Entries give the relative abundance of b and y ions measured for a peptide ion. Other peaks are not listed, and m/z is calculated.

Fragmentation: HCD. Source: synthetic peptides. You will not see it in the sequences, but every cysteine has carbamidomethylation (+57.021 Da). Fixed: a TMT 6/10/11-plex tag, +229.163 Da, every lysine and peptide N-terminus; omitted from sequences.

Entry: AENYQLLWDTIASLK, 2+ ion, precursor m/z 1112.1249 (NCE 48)
544.293  100 b3
835.415  83 b5
430.250  78 b2
707.356  61 b4
301.207  58 b1
376.276  46 y1
948.499  23 b6
576.392  15 y3
489.360  13 y2
647.429  11 y4
1061.583  6 b7
861.561  3 y6
897.504  3 y13²⁺
760.513  2 y5
1362.689  2 b9
976.588  1 y7

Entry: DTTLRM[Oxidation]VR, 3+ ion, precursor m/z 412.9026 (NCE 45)
175.119  100 y1
345.197  73 b1
446.245  50 b2
547.292  48 b3
274.187  21 y2
408.742  20 b5²⁺
660.377  15 b4
421.223  2 y3
482.260  2 b6²⁺

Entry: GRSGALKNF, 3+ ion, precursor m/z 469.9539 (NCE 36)
637.387  100 y3
771.467  50 b6
222.150  36 b2²⁺
750.471  36 y4
166.086  29 y1
564.866  21 b7²⁺
878.530  21 y6
965.562  21 y7
280.129  14 y2
329.695  14 b5²⁺
530.325  14 b3
658.383  14 b5
821.508  14 y5
287.192  7 b1
294.177  7 b4²⁺

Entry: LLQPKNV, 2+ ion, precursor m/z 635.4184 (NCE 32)
686.440  100 y4
584.397  88 b3
343.254  71 b1
456.338  50 b2
576.879  39 b6²⁺
927.582  27 y6
519.857  24 b5²⁺
814.498  19 y5
589.387  5 y3
343.724  2 y4²⁺

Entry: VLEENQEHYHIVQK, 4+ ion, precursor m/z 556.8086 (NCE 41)
504.334  100 y2
376.276  76 y1
603.403  70 y3
571.365  67 b3
442.323  63 b2
329.239  61 b1
604.809  40 b8²⁺
700.408  35 b4
1071.552  35 b7
716.487  21 y4
814.451  15 b5
942.509  13 b6
853.546  11 y5
686.341  10 b9²⁺
754.870  6 b10²⁺
577.338  4 y7²⁺
1208.611  4 b8
427.276  3 y5²⁺
1016.609  3 y6

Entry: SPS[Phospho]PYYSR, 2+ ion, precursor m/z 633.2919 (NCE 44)
317.202  100 b1
175.119  80 y1
685.330  57 y5
262.151  20 y2
425.214  16 y3
588.278  6 y4
414.255  3 b2

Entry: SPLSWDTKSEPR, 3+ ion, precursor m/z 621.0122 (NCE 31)
795.432  100 b10²⁺
272.172  70 y2
473.780  36 y6²⁺
915.477  20 b6
772.917  19 y11²⁺
317.202  12 b1
730.911  6 b9²⁺
175.119  5 y1
614.371  5 b4
687.395  5 b8²⁺
843.959  4 b11²⁺
527.339  3 b3
667.849  2 y9²⁺
488.246  1 y4
531.293  1 y7²⁺
624.333  1 y8²⁺
800.450  1 b5

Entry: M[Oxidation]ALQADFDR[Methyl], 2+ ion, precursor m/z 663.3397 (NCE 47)
189.135  100 y1
451.230  43 y3
949.474  6 y8
377.206  5 b1
448.243  5 b2
304.162  4 y2
561.327  3 b3
566.257  3 y4
637.294  3 y5
765.353  2 y6
878.437  2 y7